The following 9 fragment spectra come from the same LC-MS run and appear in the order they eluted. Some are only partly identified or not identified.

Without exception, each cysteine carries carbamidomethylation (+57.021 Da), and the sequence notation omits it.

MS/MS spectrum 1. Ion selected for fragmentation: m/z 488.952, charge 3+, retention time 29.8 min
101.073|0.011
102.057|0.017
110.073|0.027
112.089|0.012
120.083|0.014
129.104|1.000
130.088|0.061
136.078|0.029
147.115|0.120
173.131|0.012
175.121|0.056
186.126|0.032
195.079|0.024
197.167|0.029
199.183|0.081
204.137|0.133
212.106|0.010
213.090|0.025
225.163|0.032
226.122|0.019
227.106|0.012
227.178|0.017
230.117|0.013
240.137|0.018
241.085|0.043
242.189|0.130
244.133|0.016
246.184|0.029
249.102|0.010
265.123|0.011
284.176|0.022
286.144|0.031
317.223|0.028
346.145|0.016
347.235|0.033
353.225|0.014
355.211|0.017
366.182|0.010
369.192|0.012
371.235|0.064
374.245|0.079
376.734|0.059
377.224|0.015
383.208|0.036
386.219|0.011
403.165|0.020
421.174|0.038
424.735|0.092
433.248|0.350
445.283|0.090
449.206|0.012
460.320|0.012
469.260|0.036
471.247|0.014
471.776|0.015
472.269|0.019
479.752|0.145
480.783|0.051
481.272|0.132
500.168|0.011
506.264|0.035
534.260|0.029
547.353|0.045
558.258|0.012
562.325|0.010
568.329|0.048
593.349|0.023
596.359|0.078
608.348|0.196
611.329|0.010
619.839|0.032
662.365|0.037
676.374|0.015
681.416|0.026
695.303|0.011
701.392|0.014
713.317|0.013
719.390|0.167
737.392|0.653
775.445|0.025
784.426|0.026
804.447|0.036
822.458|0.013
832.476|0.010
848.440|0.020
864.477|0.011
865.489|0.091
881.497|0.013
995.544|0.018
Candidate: LIDKNAEIVNAHK
Estimated confidence: 0.90
Next best: none close
Intensity explained: 31%
Bonds covered: 11 of 12
Order not shown by the fragments: A6-E7
Peaks accounted for:
- 102.057: immonium E
- 110.073: immonium H
- 129.104: y1-H2O
- 130.088: y1-NH3
- 147.115: y1
- 199.183: a2
- 227.178: b2
- 284.176: y2
- 355.211: y3
- 469.260: y4
- 562.325: y10(2+)
- 568.329: y5
- 611.329: y11-NH3(2+)
- 619.839: y11(2+)
- 676.374: y12(2+)
- 681.416: y6
- 784.426: b7
- 864.477: y8-NH3
- 881.497: y8
- 995.544: y9

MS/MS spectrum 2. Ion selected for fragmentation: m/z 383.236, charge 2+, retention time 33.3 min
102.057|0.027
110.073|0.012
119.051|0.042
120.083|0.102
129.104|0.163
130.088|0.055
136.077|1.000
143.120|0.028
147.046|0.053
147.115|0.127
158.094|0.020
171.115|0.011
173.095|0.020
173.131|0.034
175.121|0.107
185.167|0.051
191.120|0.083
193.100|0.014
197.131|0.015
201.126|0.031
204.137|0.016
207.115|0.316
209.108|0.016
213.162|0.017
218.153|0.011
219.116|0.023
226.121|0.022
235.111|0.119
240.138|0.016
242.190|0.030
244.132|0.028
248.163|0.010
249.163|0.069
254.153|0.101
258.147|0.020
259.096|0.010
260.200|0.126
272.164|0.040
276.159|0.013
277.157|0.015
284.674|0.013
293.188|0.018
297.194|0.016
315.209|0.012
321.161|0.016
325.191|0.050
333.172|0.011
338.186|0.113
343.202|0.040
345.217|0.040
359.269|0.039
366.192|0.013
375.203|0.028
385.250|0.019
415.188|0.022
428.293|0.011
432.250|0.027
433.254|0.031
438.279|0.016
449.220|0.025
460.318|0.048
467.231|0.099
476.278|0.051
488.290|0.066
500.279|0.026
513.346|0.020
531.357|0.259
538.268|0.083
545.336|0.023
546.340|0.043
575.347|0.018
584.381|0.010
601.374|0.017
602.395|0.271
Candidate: YAATVLK
Estimated confidence: 0.99
Next best: none close
Intensity explained: 65%
Bonds covered: 6 of 6
Protein's organism: Carnobacterium divergens
Order not shown by the fragments: none
Peaks accounted for:
- 129.104: y1-H2O
- 130.088: y1-NH3
- 136.077: immonium Y
- 147.115: y1
- 173.095: int(AT)
- 173.131: int(TV-CO)
- 185.167: int(VL-CO)
- 201.126: int(TV)
- 207.115: a2
- 213.162: int(VL)
- 226.121: int(AAT-H2O)
- 235.111: b2
- 242.190: y2-H2O
- 244.132: int(AAT)
- 254.153: int(ATV-H2O)
- 260.200: y2
- 272.164: int(ATV)
- 293.188: y6-NH3(2+)
- 343.202: int(AATV)
- 359.269: y3
- 385.250: int(ATVL)
- 460.318: y4
- 513.346: y5-H2O
- 531.357: y5
- 584.381: y6-H2O
- 602.395: y6

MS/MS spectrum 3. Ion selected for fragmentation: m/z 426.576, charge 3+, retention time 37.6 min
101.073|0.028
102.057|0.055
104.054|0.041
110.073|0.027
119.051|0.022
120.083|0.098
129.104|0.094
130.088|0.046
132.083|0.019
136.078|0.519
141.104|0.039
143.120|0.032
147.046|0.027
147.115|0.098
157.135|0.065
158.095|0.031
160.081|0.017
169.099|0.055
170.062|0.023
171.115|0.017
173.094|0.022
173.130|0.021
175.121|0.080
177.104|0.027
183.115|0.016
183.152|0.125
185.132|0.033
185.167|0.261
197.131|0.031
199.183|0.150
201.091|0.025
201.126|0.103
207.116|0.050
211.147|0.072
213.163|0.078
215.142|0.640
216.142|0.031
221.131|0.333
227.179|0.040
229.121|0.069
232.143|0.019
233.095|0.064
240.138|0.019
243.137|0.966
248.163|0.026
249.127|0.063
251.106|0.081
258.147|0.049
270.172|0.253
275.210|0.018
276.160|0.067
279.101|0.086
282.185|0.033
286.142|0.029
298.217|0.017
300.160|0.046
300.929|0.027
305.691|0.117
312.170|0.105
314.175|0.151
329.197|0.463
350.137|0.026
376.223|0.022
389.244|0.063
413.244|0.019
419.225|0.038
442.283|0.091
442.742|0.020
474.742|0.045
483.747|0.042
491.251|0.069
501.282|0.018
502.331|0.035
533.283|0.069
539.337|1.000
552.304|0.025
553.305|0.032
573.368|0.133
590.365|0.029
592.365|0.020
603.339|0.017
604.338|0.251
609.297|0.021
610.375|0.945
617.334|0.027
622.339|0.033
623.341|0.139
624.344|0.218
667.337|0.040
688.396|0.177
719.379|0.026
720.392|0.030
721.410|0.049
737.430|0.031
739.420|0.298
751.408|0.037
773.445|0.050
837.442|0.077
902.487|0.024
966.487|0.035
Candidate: VIVEGINM(ox)MKK
Estimated confidence: 0.55
Next best: VIVEGINMM(ox)KK [0.35]
Too few site-determining ions to place the modification firmly.
Protein's organism: Carnobacterium divergens
Peaks accounted for, taking the likeliest candidate:
- 102.057: immonium E
- 104.054: immonium M
- 129.104: y1-H2O
- 130.088: y1-NH3
- 147.115: y1
- 185.167: a2
- 213.163: b2
- 275.210: y2
- 419.225: y7(2+)
- 474.742: y8-H2O(2+)
- 483.747: y8(2+)
- 501.282: y9-CH4SO(2+)
- 533.283: y9(2+)
- 603.339: y5-CH4SO
- 667.337: y5
- 773.445: y7-CH4SO
- 837.442: y7
- 902.487: y8-CH4SO
- 966.487: y8
Probable co-eluting peptide: IEAPIPGR, 2+, precursor 426.76. Ions: y1 175.121, y2 232.143, b2 243.137, b3 314.175, y3 329.197, y4 442.283, y5 539.337, y6 610.375, y7 739.420

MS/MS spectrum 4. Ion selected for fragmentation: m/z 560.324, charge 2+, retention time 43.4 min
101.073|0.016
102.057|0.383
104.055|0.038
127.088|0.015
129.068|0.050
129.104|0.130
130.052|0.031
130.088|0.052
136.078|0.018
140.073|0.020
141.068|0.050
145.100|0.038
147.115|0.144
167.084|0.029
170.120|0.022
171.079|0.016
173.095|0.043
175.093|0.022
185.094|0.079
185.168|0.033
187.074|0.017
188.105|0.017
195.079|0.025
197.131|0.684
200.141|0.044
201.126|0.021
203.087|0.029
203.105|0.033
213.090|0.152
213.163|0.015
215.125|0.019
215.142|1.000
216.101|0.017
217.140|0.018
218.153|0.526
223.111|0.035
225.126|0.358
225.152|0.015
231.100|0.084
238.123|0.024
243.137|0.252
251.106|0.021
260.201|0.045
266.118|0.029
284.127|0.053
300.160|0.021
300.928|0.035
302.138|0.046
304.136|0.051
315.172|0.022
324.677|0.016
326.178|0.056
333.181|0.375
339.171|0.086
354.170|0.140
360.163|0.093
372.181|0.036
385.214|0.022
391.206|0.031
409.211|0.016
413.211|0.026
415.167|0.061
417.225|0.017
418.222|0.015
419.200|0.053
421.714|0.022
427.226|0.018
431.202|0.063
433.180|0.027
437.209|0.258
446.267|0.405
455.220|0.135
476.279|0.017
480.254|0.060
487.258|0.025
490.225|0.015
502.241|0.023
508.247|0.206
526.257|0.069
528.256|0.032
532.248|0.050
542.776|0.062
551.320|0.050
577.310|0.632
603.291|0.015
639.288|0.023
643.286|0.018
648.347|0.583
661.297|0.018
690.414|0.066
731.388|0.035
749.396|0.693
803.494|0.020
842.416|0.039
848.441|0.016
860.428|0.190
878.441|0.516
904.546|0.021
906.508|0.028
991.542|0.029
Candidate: QSTILTTDLK
Estimated confidence: 0.90
Next best: none close
Intensity explained: 6%
Bonds covered: 6 of 9
Protein's organism: Carnobacterium divergens
Order not shown by the fragments: Q1-S2, L5-T6, T7-D8
Peaks accounted for:
- 101.073: a1
- 129.104: y1-H2O
- 130.088: y1-NH3
- 147.115: y1
- 188.105: a2
- 216.101: b2
- 260.201: y2
- 413.211: b4-NH3
- 476.279: y4
- 551.320: prec-H2O(2+)
- 690.414: y6
- 803.494: y7
- 904.546: y8
Probable co-eluting peptide: ELETAMLDAK, 2+, precursor 560.79. Ions: y2 218.153, b2 243.137, y3 333.181, b3 372.181, y4 446.267, y5 577.310, y6 648.347, y7 749.396, y8 878.441

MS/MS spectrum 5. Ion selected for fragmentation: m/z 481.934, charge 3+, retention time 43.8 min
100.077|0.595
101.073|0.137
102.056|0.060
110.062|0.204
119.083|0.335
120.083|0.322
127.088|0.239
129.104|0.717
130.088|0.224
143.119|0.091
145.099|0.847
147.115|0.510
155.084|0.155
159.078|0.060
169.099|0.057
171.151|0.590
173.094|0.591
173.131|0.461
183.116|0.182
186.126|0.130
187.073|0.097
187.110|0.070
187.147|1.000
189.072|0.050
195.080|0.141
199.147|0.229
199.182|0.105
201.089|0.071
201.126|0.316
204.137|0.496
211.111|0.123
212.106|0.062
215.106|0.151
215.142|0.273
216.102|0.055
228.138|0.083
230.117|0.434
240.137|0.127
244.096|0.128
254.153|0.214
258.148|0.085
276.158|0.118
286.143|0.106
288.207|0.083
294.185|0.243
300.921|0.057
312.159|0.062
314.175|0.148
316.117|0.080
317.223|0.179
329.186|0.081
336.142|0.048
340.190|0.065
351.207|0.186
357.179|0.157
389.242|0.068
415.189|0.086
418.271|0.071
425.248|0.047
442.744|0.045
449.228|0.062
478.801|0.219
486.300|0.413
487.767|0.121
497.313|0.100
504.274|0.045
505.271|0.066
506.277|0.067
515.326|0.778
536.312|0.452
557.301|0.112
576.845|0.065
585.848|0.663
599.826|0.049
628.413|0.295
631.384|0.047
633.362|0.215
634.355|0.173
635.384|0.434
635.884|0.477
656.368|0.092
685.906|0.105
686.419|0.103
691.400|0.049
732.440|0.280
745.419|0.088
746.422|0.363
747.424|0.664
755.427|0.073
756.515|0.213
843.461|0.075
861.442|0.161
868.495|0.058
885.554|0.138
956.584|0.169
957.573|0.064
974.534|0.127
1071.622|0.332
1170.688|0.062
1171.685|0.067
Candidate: LNEIIDDLNKEK
Estimated confidence: 0.90
Next best: none close
Intensity explained: 14%
Bonds covered: 8 of 11
Protein's organism: Carnobacterium divergens
Order not shown by the fragments: L1-N2, L8-K10
Peaks accounted for:
- 102.056: immonium E
- 129.104: y1-H2O
- 130.088: y1-NH3
- 147.115: y1
- 211.111: b2-NH3
- 228.138: b2
- 258.148: y2-H2O
- 276.158: y2
- 329.186: a3
- 357.179: b3
- 487.767: y8(2+)
- 599.826: y10-H2O(2+)
- 631.384: y5
- 746.422: y6
- 861.442: y7
- 974.534: y8

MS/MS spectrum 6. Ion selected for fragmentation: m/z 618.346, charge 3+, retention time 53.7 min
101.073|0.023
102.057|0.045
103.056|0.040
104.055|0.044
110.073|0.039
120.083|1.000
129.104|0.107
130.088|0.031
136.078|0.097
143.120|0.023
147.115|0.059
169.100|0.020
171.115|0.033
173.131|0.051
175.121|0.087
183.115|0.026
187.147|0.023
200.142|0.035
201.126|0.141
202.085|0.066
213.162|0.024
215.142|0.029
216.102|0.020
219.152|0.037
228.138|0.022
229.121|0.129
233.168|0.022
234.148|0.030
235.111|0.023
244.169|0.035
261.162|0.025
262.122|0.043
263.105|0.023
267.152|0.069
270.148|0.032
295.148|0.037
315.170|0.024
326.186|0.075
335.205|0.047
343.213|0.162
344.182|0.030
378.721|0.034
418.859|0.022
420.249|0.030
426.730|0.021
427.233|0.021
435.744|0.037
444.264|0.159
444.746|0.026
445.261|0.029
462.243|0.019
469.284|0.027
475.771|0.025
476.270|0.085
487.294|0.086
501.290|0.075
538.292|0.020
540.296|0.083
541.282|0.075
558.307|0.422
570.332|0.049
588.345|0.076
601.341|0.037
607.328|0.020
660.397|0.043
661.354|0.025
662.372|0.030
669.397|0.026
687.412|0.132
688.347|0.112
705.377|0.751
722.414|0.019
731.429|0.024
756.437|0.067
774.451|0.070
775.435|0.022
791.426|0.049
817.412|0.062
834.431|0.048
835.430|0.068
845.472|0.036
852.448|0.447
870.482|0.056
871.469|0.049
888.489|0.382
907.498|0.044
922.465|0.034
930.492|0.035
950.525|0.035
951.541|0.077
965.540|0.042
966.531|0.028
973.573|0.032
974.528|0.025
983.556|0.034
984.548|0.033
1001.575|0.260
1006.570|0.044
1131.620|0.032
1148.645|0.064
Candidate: KGTSITVSNLFFNTPAR
Estimated confidence: 0.99
Next best: none close
Intensity explained: 77%
Bonds covered: 11 of 16
Protein's organism: Carnobacterium divergens
Order not shown by the fragments: K1-I5, P15-A16
Peaks accounted for:
- 120.083: immonium F
- 169.100: b2-NH3
- 173.131: int(SI-CO)
- 175.121: y1
- 183.115: int(SI-H2O)
- 187.147: int(IT-CO)
- 200.142: int(NL-CO)
- 201.126: int(SI)
- 202.085: int(SN)
- 215.142: int(IT)
- 216.102: int(NT)
- 228.138: int(NL)
- 233.168: int(LF-CO)
- 261.162: int(LF)
- 262.122: int(FN)
- 267.152: int(FF-CO)
- 270.148: b3-NH3
- 295.148: int(FF)
- 315.170: int(SNL)
- 326.186: y3-NH3
- 335.205: b7-H2O(2+)
- 343.213: y3
- 344.182: y6-H2O(2+)
- 378.721: b8-H2O(2+)
- 426.730: y7(2+)
- 427.233: y4-NH3
- 435.744: b9-H2O(2+)
- 444.264: y4
- 444.746: b9(2+)
- 462.243: int(SNLF)
- 469.284: b5-H2O
- 487.294: b5
- 501.290: b10(2+)
- 540.296: y9(2+)
- 541.282: y5-NH3
- 558.307: y5
- 570.332: b6-H2O
- 588.345: b6
- 669.397: b7-H2O
- 687.412: b7
- 688.347: y6-NH3
- 705.377: y6
- 756.437: b8-H2O
- 774.451: b8
- 834.431: y7-H2O
- 852.448: y7
- 870.482: b9-H2O
- 871.469: b9-NH3
- 888.489: b9
- 965.540: y8
- 973.573: a10
- 983.556: b10-H2O
- 984.548: b10-NH3
- 1001.575: b10
- 1131.620: b11-NH3
- 1148.645: b11
Probable co-eluting peptide: KELSTEELMEELSVSK, 3+, precursor 617.99. Ions: y1 147.115, y2 234.148, y4 420.249, y7 791.426, y8 922.465, b8 930.492

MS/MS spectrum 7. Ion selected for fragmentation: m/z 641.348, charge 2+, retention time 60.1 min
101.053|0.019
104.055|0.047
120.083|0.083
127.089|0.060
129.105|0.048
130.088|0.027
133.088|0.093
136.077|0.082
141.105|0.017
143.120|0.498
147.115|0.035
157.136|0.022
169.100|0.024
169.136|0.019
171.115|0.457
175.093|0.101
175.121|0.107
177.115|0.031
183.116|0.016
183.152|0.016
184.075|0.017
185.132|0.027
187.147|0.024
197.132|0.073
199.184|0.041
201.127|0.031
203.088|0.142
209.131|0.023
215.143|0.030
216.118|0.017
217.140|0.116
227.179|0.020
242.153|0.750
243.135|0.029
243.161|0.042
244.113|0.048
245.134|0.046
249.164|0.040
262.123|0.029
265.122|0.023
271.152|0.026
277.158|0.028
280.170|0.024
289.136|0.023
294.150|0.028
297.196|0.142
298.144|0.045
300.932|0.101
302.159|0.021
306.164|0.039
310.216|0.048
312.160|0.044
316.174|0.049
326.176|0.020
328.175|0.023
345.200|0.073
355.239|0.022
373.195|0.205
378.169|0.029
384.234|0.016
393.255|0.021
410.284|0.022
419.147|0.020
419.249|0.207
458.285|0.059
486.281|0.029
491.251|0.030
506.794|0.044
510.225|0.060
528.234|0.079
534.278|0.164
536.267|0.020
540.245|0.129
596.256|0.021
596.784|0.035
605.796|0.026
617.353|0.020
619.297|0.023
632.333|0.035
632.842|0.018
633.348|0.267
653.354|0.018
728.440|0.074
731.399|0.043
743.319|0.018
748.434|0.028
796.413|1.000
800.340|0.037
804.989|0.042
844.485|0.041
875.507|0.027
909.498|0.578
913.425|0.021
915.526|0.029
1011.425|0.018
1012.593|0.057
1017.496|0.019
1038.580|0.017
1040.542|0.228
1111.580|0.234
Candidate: GIAMIYVDIMR
Estimated confidence: 0.99
Next best: none close
Intensity explained: 69%
Bonds covered: 9 of 10
Order not shown by the fragments: G1-I2
Peaks accounted for:
- 104.055: immonium M
- 136.077: immonium Y
- 143.120: a2
- 157.136: int(IA-CO)
- 171.115: b2
- 175.093: int(AM-CO)
- 175.121: y1
- 185.132: int(IA)
- 203.088: int(AM)
- 217.140: int(MI-CO)
- 242.153: b3
- 245.134: int(MI)
- 249.164: int(IY-CO)
- 277.158: int(IY)
- 289.136: y2-NH3
- 306.164: y2
- 316.174: int(IAM)
- 345.200: a4
- 373.195: b4
- 378.169: int(YVD)
- 419.249: y3
- 458.285: a5
- 486.281: b5
- 534.278: y4
- 633.348: y5
- 796.413: y6
- 909.498: y7
- 1040.542: y8
- 1111.580: y9

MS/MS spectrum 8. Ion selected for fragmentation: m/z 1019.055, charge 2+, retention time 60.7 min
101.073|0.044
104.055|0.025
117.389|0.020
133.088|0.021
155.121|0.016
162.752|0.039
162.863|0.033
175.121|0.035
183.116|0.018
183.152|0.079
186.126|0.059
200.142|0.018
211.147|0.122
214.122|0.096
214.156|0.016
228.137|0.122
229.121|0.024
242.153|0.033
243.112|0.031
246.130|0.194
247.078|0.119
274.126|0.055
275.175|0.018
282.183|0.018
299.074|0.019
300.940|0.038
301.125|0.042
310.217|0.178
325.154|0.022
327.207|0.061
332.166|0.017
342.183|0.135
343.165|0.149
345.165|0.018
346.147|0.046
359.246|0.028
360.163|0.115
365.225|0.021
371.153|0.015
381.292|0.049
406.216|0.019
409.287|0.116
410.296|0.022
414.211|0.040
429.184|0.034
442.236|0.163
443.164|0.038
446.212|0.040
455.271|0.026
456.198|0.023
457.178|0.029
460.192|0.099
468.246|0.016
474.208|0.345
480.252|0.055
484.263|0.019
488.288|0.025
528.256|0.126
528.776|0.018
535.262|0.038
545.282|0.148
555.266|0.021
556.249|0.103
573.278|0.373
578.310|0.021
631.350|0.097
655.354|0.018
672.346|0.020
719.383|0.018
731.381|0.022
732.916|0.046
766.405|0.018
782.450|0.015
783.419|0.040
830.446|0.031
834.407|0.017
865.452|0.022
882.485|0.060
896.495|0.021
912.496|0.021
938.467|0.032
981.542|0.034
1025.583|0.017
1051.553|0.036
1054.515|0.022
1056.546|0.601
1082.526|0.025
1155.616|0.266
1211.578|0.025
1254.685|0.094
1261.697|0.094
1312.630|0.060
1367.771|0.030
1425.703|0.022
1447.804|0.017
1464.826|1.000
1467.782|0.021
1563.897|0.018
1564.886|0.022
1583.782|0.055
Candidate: MDLNVPLVVPEVNEEALR
Estimated confidence: 0.99
Next best: none close
Intensity explained: 69%
Bonds covered: 13 of 17
Protein's organism: Carnobacterium divergens
Order not shown by the fragments: M1-D2, P10-E11, N13-E14, A16-L17
Peaks accounted for:
- 104.055: immonium M
- 175.121: y1
- 183.152: int(PL-CO)
- 186.126: int(NV-CO)
- 200.142: int(LN-CO)
- 211.147: int(PL)
- 214.122: int(NV)
- 228.137: int(LN)
- 229.121: int(DL)
- 247.078: b2
- 310.217: int(VPL)
- 327.207: int(LNV)
- 332.166: a3
- 343.165: int(DLN)
- 359.246: y3
- 360.163: b3
- 409.287: int(VPLV)
- 442.236: int(DLNV)
- 446.212: a4
- 456.198: b4-H2O
- 457.178: b4-NH3
- 474.208: b4
- 488.288: y4
- 528.776: y9(2+)
- 545.282: a5
- 555.266: b5-H2O
- 556.249: b5-NH3
- 573.278: b5
- 578.310: y10(2+)
- 731.381: y6
- 732.916: y13(2+)
- 782.450: y14(2+)
- 783.419: b7
- 830.446: y7
- 882.485: b8
- 1056.546: y9
- 1155.616: y10
- 1254.685: y11
- 1367.771: y12
- 1447.804: y13-NH3
- 1464.826: y13
- 1563.897: y14

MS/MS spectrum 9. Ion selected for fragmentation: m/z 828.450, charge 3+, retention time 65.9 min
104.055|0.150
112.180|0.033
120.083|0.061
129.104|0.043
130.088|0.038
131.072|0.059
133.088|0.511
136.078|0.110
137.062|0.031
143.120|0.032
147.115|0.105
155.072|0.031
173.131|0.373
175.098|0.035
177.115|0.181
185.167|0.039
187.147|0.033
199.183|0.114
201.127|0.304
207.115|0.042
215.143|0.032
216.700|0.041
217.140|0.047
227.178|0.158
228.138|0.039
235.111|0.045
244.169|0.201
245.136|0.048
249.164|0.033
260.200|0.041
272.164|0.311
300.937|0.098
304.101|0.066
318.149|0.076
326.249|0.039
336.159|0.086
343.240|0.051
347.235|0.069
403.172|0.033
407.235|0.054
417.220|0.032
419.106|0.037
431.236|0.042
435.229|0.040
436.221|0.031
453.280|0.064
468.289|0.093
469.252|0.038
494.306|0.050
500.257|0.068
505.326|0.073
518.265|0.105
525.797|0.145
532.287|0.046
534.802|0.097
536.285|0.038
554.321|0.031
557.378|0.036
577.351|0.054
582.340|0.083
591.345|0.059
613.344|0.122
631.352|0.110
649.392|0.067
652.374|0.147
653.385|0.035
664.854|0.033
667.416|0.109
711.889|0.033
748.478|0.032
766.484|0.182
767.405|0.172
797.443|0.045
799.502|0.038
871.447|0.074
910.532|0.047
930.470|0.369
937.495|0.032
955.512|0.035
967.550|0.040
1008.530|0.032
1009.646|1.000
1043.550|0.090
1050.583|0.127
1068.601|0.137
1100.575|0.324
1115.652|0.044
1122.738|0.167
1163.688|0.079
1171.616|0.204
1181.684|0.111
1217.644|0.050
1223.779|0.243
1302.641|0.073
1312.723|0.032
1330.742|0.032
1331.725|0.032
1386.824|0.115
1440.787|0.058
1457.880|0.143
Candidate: ILFQHGTLGTLMAGLYDGTFSIK
Estimated confidence: 0.99
Next best: none close
Intensity explained: 38%
Bonds covered: 16 of 22
Protein's organism: Carnobacterium divergens
Order not shown by the fragments: F3-T7, G18-T19
Peaks accounted for:
- 104.055: immonium M
- 120.083: immonium F
- 129.104: y1-H2O
- 130.088: y1-NH3
- 136.078: immonium Y
- 147.115: y1
- 199.183: a2
- 227.178: b2
- 260.200: y2
- 272.164: int(GTL)
- 318.149: int(TFS-H2O)
- 336.159: int(TFS)
- 347.235: y3
- 417.220: int(TLMA)
- 494.306: y4
- 525.797: b10-H2O(2+)
- 534.802: b10(2+)
- 582.340: b11-H2O(2+)
- 591.345: b11(2+)
- 652.374: y6
- 711.889: b14-H2O(2+)
- 767.405: y7
- 797.443: b7
- 910.532: b8
- 930.470: y8
- 967.550: b9
- 1043.550: y9
- 1050.583: b10-H2O
- 1068.601: b10
- 1100.575: y10
- 1171.616: y11
- 1181.684: b11
- 1312.723: b12
- 1440.787: b14

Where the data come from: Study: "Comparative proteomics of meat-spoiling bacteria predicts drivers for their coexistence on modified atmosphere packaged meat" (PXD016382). Sample details: material: bacterial cells; medium: meat simulation medium; time: exponential growth phase. Digestion protease: trypsin. Instrument and fragmentation method: Q Exactive HF-X, HCD.